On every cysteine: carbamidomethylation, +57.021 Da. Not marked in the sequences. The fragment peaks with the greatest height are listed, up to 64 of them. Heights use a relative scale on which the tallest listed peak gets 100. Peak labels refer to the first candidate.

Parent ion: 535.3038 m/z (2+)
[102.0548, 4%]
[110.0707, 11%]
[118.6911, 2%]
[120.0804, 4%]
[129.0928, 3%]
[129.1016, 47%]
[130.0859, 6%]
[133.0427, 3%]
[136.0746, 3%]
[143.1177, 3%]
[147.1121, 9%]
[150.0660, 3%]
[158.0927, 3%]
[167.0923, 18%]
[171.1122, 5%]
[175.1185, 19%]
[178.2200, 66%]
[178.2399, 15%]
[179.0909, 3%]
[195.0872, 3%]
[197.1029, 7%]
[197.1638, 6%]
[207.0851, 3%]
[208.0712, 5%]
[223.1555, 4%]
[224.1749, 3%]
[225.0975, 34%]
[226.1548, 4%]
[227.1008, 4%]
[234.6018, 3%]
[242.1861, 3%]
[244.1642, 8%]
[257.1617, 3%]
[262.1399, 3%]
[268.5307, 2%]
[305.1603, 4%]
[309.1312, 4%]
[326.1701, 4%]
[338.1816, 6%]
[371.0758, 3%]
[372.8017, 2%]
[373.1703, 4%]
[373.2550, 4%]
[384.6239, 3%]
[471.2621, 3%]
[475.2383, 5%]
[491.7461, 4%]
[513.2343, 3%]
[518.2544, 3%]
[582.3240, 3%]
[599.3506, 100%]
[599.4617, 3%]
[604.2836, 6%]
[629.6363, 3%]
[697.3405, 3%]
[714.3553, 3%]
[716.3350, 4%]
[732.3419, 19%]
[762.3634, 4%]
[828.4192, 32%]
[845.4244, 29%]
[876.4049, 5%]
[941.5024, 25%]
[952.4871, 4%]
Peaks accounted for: 175.12 y1, 373.26 y3, 599.35 y5, 828.42 y7, 941.50 y8, 242.19 b2, 158.09 y1-NH3, 257.16 y2-NH3, 582.32 y5-NH3, 224.17 b2-H2O, 326.17 int. PEV, 102.05 E immonium
Match: KLNDPEVVR (prob. 99%)
Modifications: none; Monoisotopic mass: 1068.5928 Da; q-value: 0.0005; Cleavage: one end was not made by the enzyme; Residues the ladder does not order: N3-D4, P5-E6

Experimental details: Sampled organism(s): Arabidopsis thaliana. Conditions of this sample: strain: Col-0; method: IP-MS, 140 min gradient, Orbitrap. Proteolysis was carried out with trypsin. Peptides were fragmented with HCD.